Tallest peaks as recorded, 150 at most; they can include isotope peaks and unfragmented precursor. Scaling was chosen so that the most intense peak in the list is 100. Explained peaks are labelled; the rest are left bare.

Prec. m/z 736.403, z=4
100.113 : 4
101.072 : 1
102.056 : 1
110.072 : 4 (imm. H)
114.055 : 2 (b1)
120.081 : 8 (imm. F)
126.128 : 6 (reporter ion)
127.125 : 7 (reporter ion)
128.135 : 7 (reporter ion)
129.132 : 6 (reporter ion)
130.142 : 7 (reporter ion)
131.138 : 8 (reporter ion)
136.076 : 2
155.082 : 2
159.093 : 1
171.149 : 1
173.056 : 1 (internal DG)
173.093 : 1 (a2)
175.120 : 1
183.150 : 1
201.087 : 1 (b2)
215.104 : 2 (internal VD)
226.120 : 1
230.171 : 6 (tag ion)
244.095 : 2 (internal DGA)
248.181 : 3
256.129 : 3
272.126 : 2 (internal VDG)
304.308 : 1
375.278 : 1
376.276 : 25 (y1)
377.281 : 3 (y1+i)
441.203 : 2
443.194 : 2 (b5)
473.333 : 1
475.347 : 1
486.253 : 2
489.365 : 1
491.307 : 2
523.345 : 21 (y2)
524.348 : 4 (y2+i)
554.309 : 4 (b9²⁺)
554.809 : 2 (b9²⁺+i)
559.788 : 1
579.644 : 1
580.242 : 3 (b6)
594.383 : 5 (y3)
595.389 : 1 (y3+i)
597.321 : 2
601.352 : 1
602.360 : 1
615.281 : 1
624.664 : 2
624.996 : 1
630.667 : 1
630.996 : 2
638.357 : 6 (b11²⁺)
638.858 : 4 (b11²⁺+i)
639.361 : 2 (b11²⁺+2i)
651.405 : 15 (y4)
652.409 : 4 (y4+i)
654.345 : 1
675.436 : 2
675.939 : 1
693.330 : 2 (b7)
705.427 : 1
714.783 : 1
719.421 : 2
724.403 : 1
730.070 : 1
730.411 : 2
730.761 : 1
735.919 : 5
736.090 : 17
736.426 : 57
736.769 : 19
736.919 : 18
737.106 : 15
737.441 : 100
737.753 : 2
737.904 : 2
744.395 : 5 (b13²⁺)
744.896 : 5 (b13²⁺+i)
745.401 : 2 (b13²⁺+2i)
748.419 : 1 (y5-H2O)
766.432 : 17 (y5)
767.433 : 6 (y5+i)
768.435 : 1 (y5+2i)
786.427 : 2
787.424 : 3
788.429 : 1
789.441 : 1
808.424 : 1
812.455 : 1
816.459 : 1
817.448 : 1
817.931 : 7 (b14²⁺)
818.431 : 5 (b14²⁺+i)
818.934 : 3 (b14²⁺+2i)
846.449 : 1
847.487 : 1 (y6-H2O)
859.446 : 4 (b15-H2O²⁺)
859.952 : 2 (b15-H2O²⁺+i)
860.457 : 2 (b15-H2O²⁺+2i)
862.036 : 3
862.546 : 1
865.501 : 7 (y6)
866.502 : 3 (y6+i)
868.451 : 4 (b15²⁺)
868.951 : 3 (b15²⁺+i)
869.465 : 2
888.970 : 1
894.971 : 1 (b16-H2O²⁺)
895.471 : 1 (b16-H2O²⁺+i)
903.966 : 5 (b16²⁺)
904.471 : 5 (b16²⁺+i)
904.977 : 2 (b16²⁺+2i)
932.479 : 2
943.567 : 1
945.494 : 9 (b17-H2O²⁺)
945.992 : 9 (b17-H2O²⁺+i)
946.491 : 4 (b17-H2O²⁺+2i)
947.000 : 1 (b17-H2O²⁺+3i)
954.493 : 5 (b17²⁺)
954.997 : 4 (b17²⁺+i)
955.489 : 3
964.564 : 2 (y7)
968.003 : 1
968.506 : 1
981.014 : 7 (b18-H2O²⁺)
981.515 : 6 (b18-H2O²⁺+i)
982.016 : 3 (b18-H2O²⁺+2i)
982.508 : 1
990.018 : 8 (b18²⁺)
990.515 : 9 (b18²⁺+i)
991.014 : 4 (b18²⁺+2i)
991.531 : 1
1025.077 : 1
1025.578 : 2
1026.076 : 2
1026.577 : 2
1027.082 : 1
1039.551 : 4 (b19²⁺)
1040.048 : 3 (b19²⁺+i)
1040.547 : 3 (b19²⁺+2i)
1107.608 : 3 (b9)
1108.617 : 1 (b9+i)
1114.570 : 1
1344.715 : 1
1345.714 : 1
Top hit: (+42.01)-ASGNAHIGK(+229.16)PAPDFTATAVVDGAFK(+229.16)
Confidence: 99%
Elemental formula: C127[13C]8H210N32[15N]2O39; Matched intensity: 51%; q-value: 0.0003

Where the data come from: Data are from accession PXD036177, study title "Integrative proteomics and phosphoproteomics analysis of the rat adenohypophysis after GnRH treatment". Origin (species): Rattus norvegicus. Recorded for this sample: material: adenohypophysis; multiplexed conditions: negative control and GnRH (gonadorelin) treated. The protease here was trypsin. Instrument: Q Exactive HF (fragmentation by HCD).